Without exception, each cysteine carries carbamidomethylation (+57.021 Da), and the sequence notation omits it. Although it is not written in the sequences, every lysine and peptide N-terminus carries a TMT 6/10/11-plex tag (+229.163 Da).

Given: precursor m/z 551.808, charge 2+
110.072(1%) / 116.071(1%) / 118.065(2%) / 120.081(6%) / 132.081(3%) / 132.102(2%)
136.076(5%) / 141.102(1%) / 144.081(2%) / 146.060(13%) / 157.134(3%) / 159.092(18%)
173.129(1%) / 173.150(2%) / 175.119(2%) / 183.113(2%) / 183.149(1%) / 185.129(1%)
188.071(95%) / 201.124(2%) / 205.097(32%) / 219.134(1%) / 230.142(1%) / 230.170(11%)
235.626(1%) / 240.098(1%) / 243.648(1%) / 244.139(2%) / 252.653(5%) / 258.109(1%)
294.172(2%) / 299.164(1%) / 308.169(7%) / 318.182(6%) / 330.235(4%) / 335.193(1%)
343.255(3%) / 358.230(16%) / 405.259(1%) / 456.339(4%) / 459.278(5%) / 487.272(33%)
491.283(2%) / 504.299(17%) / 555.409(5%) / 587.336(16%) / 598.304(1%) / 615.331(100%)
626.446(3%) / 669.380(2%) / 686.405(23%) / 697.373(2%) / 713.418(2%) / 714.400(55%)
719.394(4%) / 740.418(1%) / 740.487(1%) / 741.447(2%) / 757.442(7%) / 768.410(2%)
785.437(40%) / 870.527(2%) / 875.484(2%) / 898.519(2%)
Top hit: QEQVALW
Conf.: very high, 99%
PTMs: only the fixed ones; Chemical formula: C48[13C]4H80N11[15N]O14; Calculated monoisotopic mass: 1101.6021 Da; Intensity explained: 64%; Bond coverage: 6 of 6; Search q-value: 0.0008; Measured neutral mass: 1101.601 Da; Cleavage: one end was not made by the enzyme
Peak annotations: 205.097: y1, 318.182: y2, 358.230: b1, 487.272: b2, 615.331: b3, 714.400: b4, 785.437: b5, 898.519: b6, 598.304: b3-NH3, 697.373: b4-NH3, 768.410: b5-NH3, 330.235: a1, 459.278: a2, 587.336: a3, 686.405: a4, 757.442: a5, 870.527: a6, 157.134: AL-CO internal, 185.129: AL internal, 240.098: EQ-H2O internal, 258.109: EQ internal, 159.092: immonium W, 230.170: whole tag

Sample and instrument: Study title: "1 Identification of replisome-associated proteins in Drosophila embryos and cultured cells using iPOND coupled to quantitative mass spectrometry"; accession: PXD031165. Sampled organism(s): Drosophila melanogaster. Sample details: extract: iPOND streptavidin pull-down of EdU-labelled nascent chromatin; multiplexed conditions: EdU pulse and thymidine chase replicates. The proteins were cleaved with trypsin. The spectra were recorded with HCD fragmentation.